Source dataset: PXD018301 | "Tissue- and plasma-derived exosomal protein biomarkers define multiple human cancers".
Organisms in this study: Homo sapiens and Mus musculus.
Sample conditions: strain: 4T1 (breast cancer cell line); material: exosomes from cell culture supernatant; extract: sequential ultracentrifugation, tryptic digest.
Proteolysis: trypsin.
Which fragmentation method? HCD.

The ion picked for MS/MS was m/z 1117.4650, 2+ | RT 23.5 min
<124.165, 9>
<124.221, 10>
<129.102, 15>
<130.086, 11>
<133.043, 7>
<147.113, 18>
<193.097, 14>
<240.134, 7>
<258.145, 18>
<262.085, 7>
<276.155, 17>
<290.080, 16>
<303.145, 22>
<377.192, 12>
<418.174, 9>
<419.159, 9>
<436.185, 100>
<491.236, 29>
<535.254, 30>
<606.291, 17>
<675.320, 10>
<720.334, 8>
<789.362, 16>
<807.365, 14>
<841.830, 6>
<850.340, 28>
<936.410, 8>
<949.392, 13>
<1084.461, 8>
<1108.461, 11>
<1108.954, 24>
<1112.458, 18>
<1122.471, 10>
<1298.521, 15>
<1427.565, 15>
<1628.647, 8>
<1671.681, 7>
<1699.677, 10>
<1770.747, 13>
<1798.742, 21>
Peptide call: (+57.02)-YRNPSNC(+57.02)YGEESNAVC(+57.02)EK, probability 0.65
Neutral mass: 2232.915 Da
Marked peaks:
147.11	y1
276.16	y2
436.19	y3
535.25	y4
606.29	y5
720.33	y6
807.37	y7
936.41	y8
1122.47	y10
377.19	b2
491.24	b3
675.32	b5
789.36	b6
949.39	b7
1112.46	b8
1298.52	b10
1427.57	b11
1628.65	b13
1699.68	b14
850.34	b14^2+
1798.74	b15
129.10	y1-H2O
130.09	y1-NH3
258.15	y2-H2O
418.17	y3-H2O
419.16	y3-NH3
841.83	b14-NH3^2+
193.10	a1
1084.46	a8
1671.68	a14
1770.75	a15
1108.46	parent-H2O^2+
1108.95	parent-NH3^2+
262.09	C(+57.02)E-CO internal
290.08	C(+57.02)E internal
133.04	Imm-C(cam)